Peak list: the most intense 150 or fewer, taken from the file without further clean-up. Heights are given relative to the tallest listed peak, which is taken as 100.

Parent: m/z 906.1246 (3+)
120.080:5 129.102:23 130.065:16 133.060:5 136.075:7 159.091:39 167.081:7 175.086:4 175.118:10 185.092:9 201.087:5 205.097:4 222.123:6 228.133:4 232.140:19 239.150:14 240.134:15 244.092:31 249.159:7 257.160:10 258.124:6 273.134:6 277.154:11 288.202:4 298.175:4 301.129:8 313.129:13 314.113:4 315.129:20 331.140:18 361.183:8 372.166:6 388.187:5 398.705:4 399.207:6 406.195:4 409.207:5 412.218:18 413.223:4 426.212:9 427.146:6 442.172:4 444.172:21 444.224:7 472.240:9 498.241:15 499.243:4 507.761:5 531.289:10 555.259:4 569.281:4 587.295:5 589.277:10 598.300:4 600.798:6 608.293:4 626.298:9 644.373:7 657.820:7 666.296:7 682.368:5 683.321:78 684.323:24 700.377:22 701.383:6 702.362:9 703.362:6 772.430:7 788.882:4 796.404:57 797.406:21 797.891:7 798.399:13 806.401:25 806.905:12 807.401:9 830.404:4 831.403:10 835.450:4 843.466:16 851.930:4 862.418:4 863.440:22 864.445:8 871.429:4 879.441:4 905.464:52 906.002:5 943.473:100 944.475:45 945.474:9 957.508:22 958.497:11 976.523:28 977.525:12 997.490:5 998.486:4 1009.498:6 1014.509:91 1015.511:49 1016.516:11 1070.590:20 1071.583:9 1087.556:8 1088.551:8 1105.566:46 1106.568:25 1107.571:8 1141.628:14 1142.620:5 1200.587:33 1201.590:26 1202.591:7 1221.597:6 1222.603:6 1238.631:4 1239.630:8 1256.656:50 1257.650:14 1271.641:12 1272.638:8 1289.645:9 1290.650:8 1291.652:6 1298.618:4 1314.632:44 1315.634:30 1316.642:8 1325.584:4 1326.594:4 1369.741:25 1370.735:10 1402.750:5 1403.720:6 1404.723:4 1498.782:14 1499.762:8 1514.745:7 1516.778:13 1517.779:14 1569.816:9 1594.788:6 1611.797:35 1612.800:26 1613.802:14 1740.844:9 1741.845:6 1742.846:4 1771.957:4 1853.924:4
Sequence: KQW[+15.9949]QIYIEPSINWAFLGQHEGR
Estimated probability: 0.55
Neutral mass: 2715.352 Da
Identified fragments:
* 120.080 = b2-H2O++
* 136.075 = immonium Y
* 159.091 = immonium W
* 167.081 = int(PS-H2O)
* 175.118 = y1
* 185.092 = int(PS)
* 228.133 = int(IN)
* 232.140 = y2
* 239.150 = b2-H2O
* 240.134 = b2-NH3
* 249.159 = int(IY-CO)
* 257.160 = b2
* 258.124 = int(WA)
* 273.134 = int(NW-CO)
* 277.154 = int(IY)
* 298.175 = int(PSI)
* 301.129 = int(NW)
* 331.140 = int(QW[+15.9949])
* 361.183 = y3
* 372.166 = int(NWA)
* 388.187 = int(YIE-H2O)
* 398.705 = y7++
* 406.195 = int(YIE)
* 412.218 = int(PSIN)
* 413.223 = int(PSIN) iso1
* 444.224 = int(W[+15.9949]QI)
* 472.240 = y8++
* 498.241 = y4
* 499.243 = y4 iso1
* 507.761 = y9++
* 569.281 = b4-H2O
* 587.295 = b4
* 598.300 = int(PSINW)
* 600.798 = y10++
* 608.293 = y5-H2O
* 626.298 = y5
* 657.820 = y11++
* 666.296 = y6-NH3
* 682.368 = b5-H2O
* 683.321 = y6
* 684.323 = y6 iso1
* 700.377 = b5
* 701.383 = b5 iso1
* 796.404 = y7
* 797.406 = y7 iso1
* 797.891 = y14-NH3++
* 806.401 = y14++
* 806.905 = y14++ iso1
* 807.401 = y14++ iso2
* 835.450 = a6
* 851.930 = b13++
* 862.418 = y15-NH3++
* 863.440 = b6
* 864.445 = b6 iso1
* 943.473 = y8
* 944.475 = y8 iso1
* 945.474 = y8 iso2
* 976.523 = b7
* 977.525 = b7 iso1
* 997.490 = y9-NH3
* 998.486 = y9-NH3 iso1
* 1014.509 = y9
* 1015.511 = y9 iso1
* 1016.516 = y9 iso2
* 1087.556 = b8-H2O
* 1088.551 = b8-H2O iso1
* 1105.566 = b8
* 1106.568 = b8 iso1
* 1107.571 = b8 iso2
* 1200.587 = y10
* 1201.590 = y10 iso1
* 1202.591 = y10 iso2
* 1221.597 = y20-H2O++
* 1289.645 = b10
* 1290.650 = b10 iso1
* 1291.652 = b10 iso2
* 1314.632 = y11
* 1315.634 = y11 iso1
* 1316.642 = y11 iso2
* 1499.762 = b12-NH3
* 1514.745 = y13
* 1516.778 = b12
* 1517.779 = b12 iso1
* 1611.797 = y14
* 1612.800 = y14 iso1
* 1613.802 = y14 iso2
* 1740.844 = y15
* 1741.845 = y15 iso1
* 1742.846 = y15 iso2
* 1853.924 = y16

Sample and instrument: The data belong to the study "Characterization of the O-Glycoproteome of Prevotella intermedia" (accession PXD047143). The sample was sourced from Prevotella intermedia ATCC 25611 = DSM 20706. Digestion enzyme: trypsin. The measurements were made on Orbitrap Fusion Lumos.